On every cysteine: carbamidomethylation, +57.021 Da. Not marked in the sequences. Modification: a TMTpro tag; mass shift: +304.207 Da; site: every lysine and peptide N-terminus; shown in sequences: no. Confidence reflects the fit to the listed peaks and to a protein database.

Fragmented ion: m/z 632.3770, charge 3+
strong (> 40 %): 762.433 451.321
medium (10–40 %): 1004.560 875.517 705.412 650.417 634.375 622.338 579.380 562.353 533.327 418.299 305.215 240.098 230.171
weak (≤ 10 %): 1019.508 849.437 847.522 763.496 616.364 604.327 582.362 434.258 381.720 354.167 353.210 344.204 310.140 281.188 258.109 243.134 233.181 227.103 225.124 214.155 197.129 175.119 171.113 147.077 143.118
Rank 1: LDTAGLEQLAQK, high
Chemical formula: C71[13C]14H145N17[15N]4O26
Error: +3.7 ppm
Source protein: Alanine--tRNA ligase, mitochondrial (Aars2, D3ZX08)
Residues: 464-475
Organism: Rattus norvegicus
Measured neutral mass: 1894.109 Da
Residues whose order the peaks leave open: none
Explained peaks: 451.321 is y1, 579.380 is y2, 650.417 is y3, 763.496 is y4, 418.299 is b1, 533.327 is b2, 634.375 is b3, 705.412 is b4, 762.433 is b5, 875.517 is b6, 1004.560 is b7, 562.353 is y2-NH3, 616.364 is b3-H2O, 847.522 is a6, 143.118 is int. GL-CO, 171.113 is int. GL, 225.124 is int. LE-H2O, 240.098 is int. EQ-H2O, 243.134 is int. LE, 258.109 is int. EQ, 305.215 is whole tag

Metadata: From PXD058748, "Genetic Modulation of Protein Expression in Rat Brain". Sample origin: Rattus norvegicus. Conditions of this sample: material: whole brain. The protease used was trypsin. The instrument in this experiment was Orbitrap Fusion; ions were fragmented by HCD.